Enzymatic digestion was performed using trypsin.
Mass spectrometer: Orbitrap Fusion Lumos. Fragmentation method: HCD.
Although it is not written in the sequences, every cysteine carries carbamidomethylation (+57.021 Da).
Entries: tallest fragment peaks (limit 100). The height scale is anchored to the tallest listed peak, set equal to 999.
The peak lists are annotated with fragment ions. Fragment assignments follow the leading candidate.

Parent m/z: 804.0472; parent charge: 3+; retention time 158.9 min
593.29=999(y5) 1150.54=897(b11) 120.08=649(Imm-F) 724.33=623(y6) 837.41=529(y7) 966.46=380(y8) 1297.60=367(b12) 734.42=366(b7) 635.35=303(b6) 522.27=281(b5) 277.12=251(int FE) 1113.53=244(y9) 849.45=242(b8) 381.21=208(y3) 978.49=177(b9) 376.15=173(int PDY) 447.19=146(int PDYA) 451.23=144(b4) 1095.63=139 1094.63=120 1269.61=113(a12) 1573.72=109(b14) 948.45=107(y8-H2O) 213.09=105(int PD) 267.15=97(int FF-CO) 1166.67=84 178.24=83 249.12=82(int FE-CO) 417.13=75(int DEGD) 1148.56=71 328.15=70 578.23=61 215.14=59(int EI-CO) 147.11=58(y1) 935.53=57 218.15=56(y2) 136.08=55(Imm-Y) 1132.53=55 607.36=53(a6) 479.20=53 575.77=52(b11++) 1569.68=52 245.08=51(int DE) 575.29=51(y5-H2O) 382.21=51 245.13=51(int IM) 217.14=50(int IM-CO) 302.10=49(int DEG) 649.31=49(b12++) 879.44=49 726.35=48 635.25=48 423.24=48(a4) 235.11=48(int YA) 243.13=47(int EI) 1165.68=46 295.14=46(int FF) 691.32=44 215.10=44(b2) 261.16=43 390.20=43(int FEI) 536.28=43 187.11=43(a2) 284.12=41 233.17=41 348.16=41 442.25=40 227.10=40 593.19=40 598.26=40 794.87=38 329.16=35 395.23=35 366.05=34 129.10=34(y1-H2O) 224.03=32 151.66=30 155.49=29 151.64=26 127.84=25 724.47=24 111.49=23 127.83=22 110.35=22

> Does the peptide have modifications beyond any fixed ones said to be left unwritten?
No reportable modification.

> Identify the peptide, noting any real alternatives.
DVVHALVDEGDFFEIMPDYAK
Match probability: 0.99
Other contenders: none in contention

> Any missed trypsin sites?
It has none.

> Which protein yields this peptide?
Propionyl-CoA carboxylase beta chain, mitochondrial (pccb-1, Q20676), residues 314 to 334.

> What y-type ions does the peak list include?
y1, y2, y3, y5, y6, y7, y8 and y9.